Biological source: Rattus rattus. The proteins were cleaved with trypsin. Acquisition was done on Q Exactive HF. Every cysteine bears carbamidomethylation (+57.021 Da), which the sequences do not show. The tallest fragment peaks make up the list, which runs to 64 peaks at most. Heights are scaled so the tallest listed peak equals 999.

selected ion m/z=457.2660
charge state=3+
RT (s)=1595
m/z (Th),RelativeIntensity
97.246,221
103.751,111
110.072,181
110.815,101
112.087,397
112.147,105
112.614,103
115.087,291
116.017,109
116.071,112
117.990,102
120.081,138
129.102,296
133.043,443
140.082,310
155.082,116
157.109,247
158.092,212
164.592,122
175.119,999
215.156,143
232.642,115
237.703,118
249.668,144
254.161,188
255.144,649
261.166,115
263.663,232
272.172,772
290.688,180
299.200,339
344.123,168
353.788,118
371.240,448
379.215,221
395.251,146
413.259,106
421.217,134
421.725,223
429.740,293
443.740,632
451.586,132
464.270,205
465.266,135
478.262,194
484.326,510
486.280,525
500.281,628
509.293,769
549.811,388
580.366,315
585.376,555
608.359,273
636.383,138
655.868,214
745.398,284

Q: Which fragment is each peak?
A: y1 (175.119); y2 (272.172); y3 (371.240); y4 (484.326); y5 (585.376); y6 (745.398); b2++ (157.109); b4++ (263.663); b7++ (443.740); b8++ (500.281); b9++ (549.811); y1-NH3 (158.092); y2-H2O (254.161); y2-NH3 (255.144); b3-NH3 (395.251); b4-NH3 (509.293); b5-NH3 (608.359); parent-NH3+++ (451.586); imm R-NH3 (112.087); imm C(cam) (133.043)

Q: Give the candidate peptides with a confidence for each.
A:
#1 RRVNVCTLVPR (very high, 99%)

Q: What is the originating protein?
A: Elastase, neutrophil expressed (Elane, D4A488, Rattus norvegicus), residues 186 to 196.

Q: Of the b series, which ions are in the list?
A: b2, b4, b7, b8 and b9.

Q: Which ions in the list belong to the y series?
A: y1, y2, y3, y4, y5 and y6.